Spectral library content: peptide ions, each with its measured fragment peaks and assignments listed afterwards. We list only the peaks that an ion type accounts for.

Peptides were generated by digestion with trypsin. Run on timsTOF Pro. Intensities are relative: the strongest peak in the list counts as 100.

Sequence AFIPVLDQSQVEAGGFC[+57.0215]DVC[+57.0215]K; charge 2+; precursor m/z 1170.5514
Peak: 307.139 / 3 (y2)
Peak: 406.210 / 1 (y3)
Peak: 528.313 / 3 (b5)
Peak: 613.404 / 1 (a6)
Peak: 641.395 / 3 (b6)
Peak: 885.351 / 5 (y7)
Peak: 942.378 / 3 (y8)
Peak: 1013.415 / 3 (y9)
Peak: 1061.499 / 2 (y19++)
Peak: 1369.592 / 1 (y12)
Peak: 1991.890 / 3 (y18-NH3)
Peak: 2008.902 / 48 (y18)
Peak: 2340.092 / 100 (parent)
Reliability: 0.99

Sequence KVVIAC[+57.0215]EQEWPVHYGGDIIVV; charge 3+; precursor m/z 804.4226
Peak: 440.316 / 2 (b4)
Peak: 511.352 / 3 (b5)
Peak: 529.273 / 1 (b9++)
Peak: 806.403 / 2 (y14++)
Peak: 928.489 / 2 (b8)
Peak: 984.968 / 21 (b17++)
Peak: 1576.801 / 5 (b13)
Peak: 1739.866 / 4 (b14)
Peak: 1971.923 / 6 (y17)
Peak: 2054.009 / 14 (a18)
Peak: 2082.005 / 100 (b18)
Peak: 2167.065 / 10 (y19-NH3)
Peak: 2178.089 / 3 (b19-NH3)
Peak: 2195.089 / 87 (b19)
Peak: 2294.155 / 10 (b20)
Reliability: 0.99

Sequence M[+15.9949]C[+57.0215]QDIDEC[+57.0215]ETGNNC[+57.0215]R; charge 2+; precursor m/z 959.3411
Peak: 308.069 / 3 (b2)
Peak: 436.128 / 5 (b3)
Peak: 449.191 / 2 (y3)
Peak: 551.158 / 9 (b4)
Peak: 563.230 / 2 (y4)
Peak: 600.241 / 2 (b5-CH4SO)
Peak: 620.255 / 11 (y5)
Peak: 636.248 / 7 (a5)
Peak: 664.241 / 15 (b5)
Peak: 721.301 / 13 (y6)
Peak: 779.267 / 5 (b6)
Peak: 832.329 / 2 (y7-H2O)
Peak: 850.348 / 6 (y7)
Peak: 908.312 / 5 (b7)
Peak: 1010.375 / 9 (y8)
Peak: 1068.339 / 2 (b8)
Peak: 1139.419 / 5 (y9)
Peak: 1197.378 / 2 (b9)
Peak: 1236.447 / 2 (y10-H2O)
Peak: 1254.447 / 10 (y10)
Peak: 1482.556 / 3 (y12)
Peak: 1770.650 / 2 (y14)
Peak: 1917.673 / 100 (parent)
Reliability: 0.99

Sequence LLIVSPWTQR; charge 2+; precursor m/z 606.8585
Peak: 227.172 / 7 (b2)
Peak: 340.260 / 6 (b3)
Peak: 386.209 / 2 (y3-H2O)
Peak: 404.221 / 3 (y3)
Peak: 590.308 / 7 (y4)
Peak: 670.327 / 13 (y5-NH3)
Peak: 687.355 / 90 (y5)
Peak: 757.365 / 8 (y6-NH3)
Peak: 774.387 / 100 (y6)
Peak: 855.445 / 3 (y7-H2O)
Peak: 873.454 / 98 (y7)
Peak: 986.541 / 62 (y8)
Peak: 1099.645 / 4 (y9)
Reliability: 0.99

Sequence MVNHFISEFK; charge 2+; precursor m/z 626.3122
Peak: 285.135 / 16 (internal-HF)
Peak: 294.185 / 25 (y2)
Peak: 454.223 / 50 (a4)
Peak: 482.222 / 22 (b4)
Peak: 498.246 / 14 (internal-VNHF)
Peak: 502.745 / 11 (y8-NH3++)
Peak: 510.257 / 48 (y4)
Peak: 560.794 / 10 (y9++)
Peak: 601.290 / 32 (a5)
Peak: 612.258 / 27 (b5-NH3)
Peak: 617.795 / 12 (parent-NH3++)
Peak: 623.338 / 20 (y5)
Peak: 629.284 / 63 (b5)
Peak: 725.340 / 15 (b6-NH3)
Peak: 742.374 / 33 (b6)
Peak: 770.403 / 59 (y6)
Peak: 811.387 / 16 (b7-H2O)
Peak: 907.454 / 82 (y7)
Peak: 940.431 / 11 (b8-H2O)
Peak: 1021.507 / 60 (y8)
Peak: 1251.615 / 100 (parent)
Reliability: 0.99